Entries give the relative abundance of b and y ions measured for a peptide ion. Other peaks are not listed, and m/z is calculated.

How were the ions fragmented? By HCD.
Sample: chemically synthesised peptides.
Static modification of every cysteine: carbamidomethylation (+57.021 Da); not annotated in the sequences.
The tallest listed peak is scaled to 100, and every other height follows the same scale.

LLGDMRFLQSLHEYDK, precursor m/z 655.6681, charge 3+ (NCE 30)
147.11 6 y1
227.18 15 b2
262.14 3 y2
284.20 1 b3
346.16 2 y5(2+)
399.22 1 b4
425.20 7 y3
446.21 1 y7(2+)
554.25 6 y4
581.31 1 b10(2+)
691.30 8 y5
706.38 1 b12(2+)
718.37 1 y11(2+)
770.90 2 b13(2+)
783.89 36 y12(2+)
804.39 2 y6
841.40 4 y13(2+)
869.91 100 y14(2+)
891.42 7 y7
909.95 4 b15(2+)
926.46 39 y15(2+)
946.52 2 b8
1019.48 2 y8
1074.58 1 b9
1132.56 1 y9
1161.61 2 b10
1274.69 1 b11
1279.63 1 y10

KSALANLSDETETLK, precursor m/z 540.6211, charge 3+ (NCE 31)
147.11 33 y1
216.13 4 b2
236.15 5 b5(2+)
260.20 11 y2
287.17 4 b3
293.17 14 b6(2+)
361.24 12 y3
393.23 8 b8(2+)
400.26 20 b4
471.29 29 b5
490.29 8 y4
515.26 5 b10(2+)
518.26 8 y9(2+)
585.34 100 b6
591.33 39 y5
698.42 37 b7
720.38 44 y6
835.40 96 y7
900.48 7 b9
922.44 85 y8

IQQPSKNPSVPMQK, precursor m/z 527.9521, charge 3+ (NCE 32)
147.11 17 y1
242.15 59 b2
252.14 7 y4(2+)
275.17 12 y2
370.21 14 b3
393.71 15 y7(2+)
406.21 7 y3
450.73 1 y8(2+)
490.76 2 b9(2+)
503.26 100 y4
514.78 7 y9(2+)
554.29 1 b5
558.30 3 y10(2+)
602.33 13 y5
606.82 42 y11(2+)
654.34 3 b12(2+)
670.85 3 y12(2+)
682.39 3 b6
689.37 9 y6
734.88 2 y13(2+)
786.42 41 y7
796.43 6 b7
900.46 9 y8
980.52 1 b9
1028.56 2 y9
1079.58 1 b10
1115.59 2 y10
1212.64 2 y11

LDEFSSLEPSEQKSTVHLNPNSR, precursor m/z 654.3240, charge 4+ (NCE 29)
175.12 20 y1
229.12 49 b2
358.16 27 b3
419.22 9 y7(2+)
473.25 14 y4
505.23 7 b4
562.79 5 y10(2+)
565.29 53 y15(3+)
587.29 17 y5
608.31 20 y16(3+)
675.01 24 y18(3+)
676.67 17 b18(3+)
690.87 23 y12(2+)
700.37 16 y6
704.02 45 y19(3+)
753.05 16 y20(3+)
755.39 8 y13(2+)
792.38 13 b7
796.06 9 y21(3+)
834.40 14 y22(3+)
837.43 10 y7
847.43 100 y15(2+)
911.96 12 y16(2+)
968.50 12 y17(2+)
1012.01 8 y18(2+)

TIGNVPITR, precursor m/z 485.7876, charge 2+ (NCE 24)
175.12 1 y1
215.14 32 b2
243.66 1 y4(2+)
272.16 3 b3
276.17 1 y2
293.19 1 y5(2+)
350.21 1 y6(2+)
378.72 1 y7(2+)
386.20 4 b4
389.25 1 y3
435.26 2 y8(2+)
485.27 8 b5
486.30 52 y4
582.32 1 b6
585.37 6 y5
695.41 1 b7
699.41 6 y6
756.44 100 y7
796.46 1 b8
869.52 1 y8

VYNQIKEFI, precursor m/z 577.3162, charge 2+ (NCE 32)
132.10 100 y1
263.14 33 b2
279.17 22 y2
377.18 12 b3
505.24 19 b4
536.31 57 y4
618.32 9 b5
649.39 27 y5
777.45 8 y6
875.46 30 b7
891.49 43 y7
1022.53 10 b8
1054.56 12 y8

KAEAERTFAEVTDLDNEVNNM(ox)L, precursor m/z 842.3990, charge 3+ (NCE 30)
132.10 15 y1
200.14 8 b2
279.14 57 y2
329.18 16 b3
393.18 34 y3
467.24 8 b8(2+)
502.76 15 b9(2+)
507.22 26 y4
567.28 69 b10(2+)
616.82 60 b11(2+)
667.34 29 b12(2+)
685.36 8 b6
724.85 100 b13(2+)
735.33 8 y6
781.40 30 b14(2+)
838.91 61 b15(2+)
895.93 44 b16(2+)
960.45 74 b17(2+)
1004.52 13 b9
1009.99 33 b18(2+)
1067.01 26 b19(2+)
1133.56 34 b10
1232.63 10 b11

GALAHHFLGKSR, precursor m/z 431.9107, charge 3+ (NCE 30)
129.07 18 b2
175.12 12 y1
242.15 13 b3
262.15 4 y2
280.68 3 y5(2+)
294.16 4 b6(2+)
313.19 4 b4
354.21 4 y6(2+)
367.69 11 b7(2+)
422.74 38 y7(2+)
447.27 51 y4
491.27 69 y8(2+)
526.79 96 y9(2+)
560.35 25 y5
583.33 100 y10(2+)
587.30 10 b6
707.42 26 y6
734.37 9 b7
844.48 26 y7

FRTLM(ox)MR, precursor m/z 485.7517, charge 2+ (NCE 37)
175.12 100 y1
304.18 11 b2
306.16 12 y2
405.22 8 b3
412.22 8 y6(2+)
518.31 19 b4
665.34 4 b5
667.33 13 y5
823.43 25 y6

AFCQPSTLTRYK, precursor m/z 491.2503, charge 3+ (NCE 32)
147.11 21 y1
219.11 20 b2
284.17 6 y4(2+)
310.18 4 y2
340.71 3 y5(2+)
379.14 8 b3
391.23 4 y6(2+)
434.75 4 y7(2+)
466.28 6 y3
483.27 53 y8(2+)
507.20 2 b4
547.30 4 y9(2+)
567.32 24 y4
604.25 2 b5
627.32 24 y10(2+)
680.41 15 y5
700.85 5 y11(2+)
781.46 22 y6
868.49 20 y7
965.54 100 y8
1093.60 3 y9